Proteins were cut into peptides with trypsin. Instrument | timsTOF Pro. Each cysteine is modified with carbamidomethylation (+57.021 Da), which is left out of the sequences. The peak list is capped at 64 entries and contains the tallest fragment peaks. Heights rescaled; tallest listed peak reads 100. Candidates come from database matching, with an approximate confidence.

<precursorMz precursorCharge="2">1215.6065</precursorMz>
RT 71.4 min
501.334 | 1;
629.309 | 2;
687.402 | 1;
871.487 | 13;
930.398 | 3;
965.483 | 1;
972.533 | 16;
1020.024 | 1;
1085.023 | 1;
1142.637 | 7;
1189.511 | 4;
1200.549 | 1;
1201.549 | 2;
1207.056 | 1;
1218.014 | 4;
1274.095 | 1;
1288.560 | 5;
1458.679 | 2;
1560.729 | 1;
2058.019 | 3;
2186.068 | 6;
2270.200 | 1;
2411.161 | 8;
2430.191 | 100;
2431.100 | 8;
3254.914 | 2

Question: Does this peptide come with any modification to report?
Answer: No modifications to list.

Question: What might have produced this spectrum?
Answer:
1) MIQQQGDECVVGITPSADAIIGK	0.99

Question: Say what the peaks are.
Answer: 2430.191 = parent, 972.533 = y10, 871.487 = y9, 1142.637 = y12, 2186.068 = y21, 1288.560 = b11, 2058.019 = y20, 930.398 = b8, 629.309 = b5, 1458.679 = b13, 687.402 = y7, 1085.023 = y21-NH3²⁺, 501.334 = y5, 965.483 = y19²⁺

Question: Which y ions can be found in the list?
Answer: y5, y7, y9, y10, y12, y19, y20 and y21.

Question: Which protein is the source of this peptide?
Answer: Coagulation factor XIII, A1 polypeptide a, tandem duplicate 1 (A0A8C7VKK6, Oncorhynchus mykiss), residues 140 to 162; it is shared, with other genes numbering 7.

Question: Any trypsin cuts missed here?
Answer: No missed sites.